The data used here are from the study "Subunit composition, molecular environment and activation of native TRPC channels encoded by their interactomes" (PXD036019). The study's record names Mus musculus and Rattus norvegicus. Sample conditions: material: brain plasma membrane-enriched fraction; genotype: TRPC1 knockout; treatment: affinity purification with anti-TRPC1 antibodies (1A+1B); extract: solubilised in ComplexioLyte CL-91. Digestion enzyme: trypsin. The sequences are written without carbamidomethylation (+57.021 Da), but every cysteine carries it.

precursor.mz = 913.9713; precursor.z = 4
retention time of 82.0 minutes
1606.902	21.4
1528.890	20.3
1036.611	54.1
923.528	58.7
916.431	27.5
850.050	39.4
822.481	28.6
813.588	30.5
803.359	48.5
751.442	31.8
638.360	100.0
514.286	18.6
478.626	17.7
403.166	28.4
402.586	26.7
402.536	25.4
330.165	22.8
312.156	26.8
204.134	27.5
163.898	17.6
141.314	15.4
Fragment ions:
- y2 +GK, 204.134
- y6, 638.360
- y7 +L, 751.442
- y8 +A, 822.481
- y9 +T, 923.528
- y10 +L, 1036.611
- y15, 1606.902
- b3 +LCE, 403.166
- b7, 803.359
- internal EVT-H2O, 312.156
- internal EVT, 330.165
Putative IDs:
1. LCEVTEAIGDCENLSELILTENLLTALPHSLGK: probable
Elemental formula: C157H262N40O55S2
Precursor error: +5.1 ppm
Matched intensity: 65%
Bond coverage: 9 of 32
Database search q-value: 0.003
Species: Mus musculus
Precursor neutral mass: 3651.856 Da
Residues whose order the peaks leave open: L1-E3, V4-A7, I8-I18, L19-L23, P28-L31, G32-K33